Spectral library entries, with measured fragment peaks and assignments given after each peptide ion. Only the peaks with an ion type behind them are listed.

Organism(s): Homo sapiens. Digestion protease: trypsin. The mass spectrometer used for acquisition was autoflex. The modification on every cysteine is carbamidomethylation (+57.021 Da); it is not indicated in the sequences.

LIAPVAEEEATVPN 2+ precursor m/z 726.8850
230.112 (100) [y2]
565.362 (12) [b6]
655.293 (40) [internal PVAEEE]
694.411 (9) [b7]
823.455 (25) [b8]
952.499 (23) [b9]
995.542 (10) [a10]
1023.540 (20) [b10]
1106.571 (50) [b11-H2O]
1124.579 (18) [b11]
1223.650 (9) [b12]
Probability: 99%

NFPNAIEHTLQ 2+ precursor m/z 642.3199
234.120 (24) [a2]
242.148 (19) [y2-H2O]
481.233 (9) [y4-NH3]
498.271 (14) [y4]
511.767 (54) [y9++]
627.304 (13) [y5]
662.323 (11) [internal PNAIEH]
740.388 (8) [y6]
811.431 (22) [y7]
925.469 (29) [y8]
1022.522 (100) [y9]
Probability: 99%